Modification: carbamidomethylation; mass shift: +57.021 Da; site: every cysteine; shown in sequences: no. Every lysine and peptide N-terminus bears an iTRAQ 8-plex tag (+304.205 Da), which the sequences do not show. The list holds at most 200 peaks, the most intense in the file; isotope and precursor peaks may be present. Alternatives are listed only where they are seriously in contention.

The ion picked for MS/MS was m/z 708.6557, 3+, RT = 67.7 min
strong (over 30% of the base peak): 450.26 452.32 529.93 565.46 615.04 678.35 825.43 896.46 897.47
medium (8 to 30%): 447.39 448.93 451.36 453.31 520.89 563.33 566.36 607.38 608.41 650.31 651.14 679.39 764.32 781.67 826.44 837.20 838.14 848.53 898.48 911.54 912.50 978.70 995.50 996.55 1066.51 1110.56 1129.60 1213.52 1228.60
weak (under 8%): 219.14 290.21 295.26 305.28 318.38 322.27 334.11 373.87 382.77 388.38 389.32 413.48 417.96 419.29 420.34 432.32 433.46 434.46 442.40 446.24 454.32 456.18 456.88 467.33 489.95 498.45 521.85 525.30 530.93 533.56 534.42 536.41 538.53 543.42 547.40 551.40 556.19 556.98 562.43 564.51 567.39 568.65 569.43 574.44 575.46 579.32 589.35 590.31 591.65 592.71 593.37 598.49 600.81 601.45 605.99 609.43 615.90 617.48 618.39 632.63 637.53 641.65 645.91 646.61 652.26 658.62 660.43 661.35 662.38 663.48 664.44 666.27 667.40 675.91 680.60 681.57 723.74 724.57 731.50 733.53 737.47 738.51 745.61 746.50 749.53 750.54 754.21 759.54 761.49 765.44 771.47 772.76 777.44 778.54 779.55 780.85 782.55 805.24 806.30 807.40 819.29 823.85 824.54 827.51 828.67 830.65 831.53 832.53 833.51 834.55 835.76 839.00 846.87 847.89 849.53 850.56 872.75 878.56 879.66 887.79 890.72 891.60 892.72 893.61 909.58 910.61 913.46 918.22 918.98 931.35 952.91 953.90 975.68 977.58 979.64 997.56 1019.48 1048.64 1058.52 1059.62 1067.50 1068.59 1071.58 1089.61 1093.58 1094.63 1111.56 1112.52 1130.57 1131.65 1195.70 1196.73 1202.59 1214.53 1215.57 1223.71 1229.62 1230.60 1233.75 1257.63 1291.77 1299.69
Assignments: 896.46 (y_7); 565.46 (b_7 2+); 529.93 (b_6 2+); 678.35 (y_5); 825.43 (y_6); 615.04 (b_8 2+); 897.47 (y_7 isotope); 450.26 (y_3); 995.50 (y_8); 826.44 (y_6 isotope); 650.31 (b_9 2+); 781.67 (b_11 2+); 1129.60 (b_7); 679.39 (y_5 isotope); 1228.60 (b_8); 563.33 (y_4); 1066.51 (y_9); 448.93 (y_7 2+); 996.55 (y_8 isotope); 1058.52 (b_6); 1130.57 (b_7 isotope); 1067.50 (y_9 isotope); 564.51 (y_4 isotope); 290.21 (y_2); 1059.62 (b_6 isotope); 807.40 (y_6-H2O); 1299.69 (b_9)
Top hit: MPNTFM(diox)AVAM(ox)DLCDR
How sure: 45%
Lower-ranked matches: M(diox)PNTFMAVAM(ox)DLCDR (confidence 35%)
Localization is not certain.

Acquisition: Taxonomy: Rattus rattus. Recorded for this sample: material: INS-1E insulinoma cells; strain: INS-1E. Proteolysis was carried out with trypsin. Setup: LTQ Orbitrap Velos, CID. Fragment m/z values are accurate only to about 0.5.